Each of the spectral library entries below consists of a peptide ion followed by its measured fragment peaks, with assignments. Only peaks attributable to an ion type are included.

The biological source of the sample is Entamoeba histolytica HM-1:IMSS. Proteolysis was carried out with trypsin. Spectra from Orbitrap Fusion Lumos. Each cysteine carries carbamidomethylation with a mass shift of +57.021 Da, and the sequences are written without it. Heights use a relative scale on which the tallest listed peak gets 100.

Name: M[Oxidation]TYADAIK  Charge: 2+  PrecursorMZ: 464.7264
(129.102 100) y1-H2O,
(130.086 17) y1-NH3,
(136.076 42) Imm-Y,
(147.113 37) y1,
(185.091 4) b2-CH4SO,
(221.095 8) a2,
(249.090 10) b2,
(258.107 6) int. ADA,
(260.197 8) y2,
(331.233 11) y3,
(350.135 6) int. YAD,
(382.205 4) y7-H2O++,
(421.171 11) int. YADA,
(446.261 12) y4,
(517.298 36) y5,
(680.360 40) y6,
(781.407 9) y7
Posterior probability: 99%

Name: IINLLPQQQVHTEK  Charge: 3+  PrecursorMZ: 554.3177
(180.102 7) y3-H2O++,
(199.181 100) a2,
(227.176 30) b2,
(276.155 6) y2,
(341.218 73) b3,
(377.204 13) y3,
(454.302 9) b4,
(482.235 6) int. PQQQ,
(496.252 7) y4-H2O,
(514.261 19) y4,
(538.778 7) y9-H2O++,
(547.783 72) y9++,
(581.304 9) int. PQQQV,
(604.326 17) y10++,
(613.330 10) y5,
(718.361 11) int. PQQQVH,
(741.390 8) y6,
(852.428 9) y7-NH3,
(869.447 17) y7,
(980.483 7) y8-NH3,
(997.504 7) y8,
(1076.548 10) y9-H2O,
(1094.558 96) y9,
(1207.643 7) y10
Posterior probability: 99%